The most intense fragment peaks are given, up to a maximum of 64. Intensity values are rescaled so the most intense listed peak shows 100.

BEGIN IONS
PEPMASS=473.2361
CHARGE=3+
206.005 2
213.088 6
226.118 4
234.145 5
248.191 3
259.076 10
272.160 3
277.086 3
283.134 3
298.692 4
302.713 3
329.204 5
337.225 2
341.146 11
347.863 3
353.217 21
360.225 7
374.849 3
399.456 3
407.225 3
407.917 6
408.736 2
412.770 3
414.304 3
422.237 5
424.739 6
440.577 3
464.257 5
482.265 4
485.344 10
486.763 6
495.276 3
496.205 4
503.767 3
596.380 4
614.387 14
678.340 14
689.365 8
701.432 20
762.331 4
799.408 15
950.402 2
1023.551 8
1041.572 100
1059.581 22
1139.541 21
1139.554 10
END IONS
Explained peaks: 298.692 (y5-H2O++) | 329.204 (b3-H3PO4) | 412.770 (y7++) | 414.304 (y3) | 440.577 (precursor-H3PO4+++) | 485.344 (y4) | 496.205 (b4-H3PO4) | 596.380 (y5-H2O) | 614.387 (y5)
Candidate peptides:
#1 S(+79.97)PR(+6.02)S(+79.97)PLEATR(+6.02)K(+4.03) (0.90)
Mods: phosphorylation on S1, a heavy SILAC label on R3, phosphorylation on S4, a heavy SILAC label on R10 and a SILAC label on K11; Elemental formula: C40[13C]12H90[2H]4N18O23P2; Monoisotopic mass: 1416.6868 Da; Mass error: -0.2 ppm; Bonds covered: 4 of 10; Protein match: Zinc finger protein 592 (ZNF592, Q92610); Location: 331-341; Taxon: Homo sapiens; Measured neutral mass: 1416.686 Da; Residues the ladder does not order: S1-S4, P5-L6, T9-K11

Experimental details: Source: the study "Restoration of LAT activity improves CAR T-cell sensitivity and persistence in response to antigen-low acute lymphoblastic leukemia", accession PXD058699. The sample was taken from Homo sapiens. Digestion enzyme: trypsin. The peptides were measured on Q Exactive HF-X. These are deconvoluted peaks, so an ion of higher charge, the precursor included, can appear at its 1+ m/z.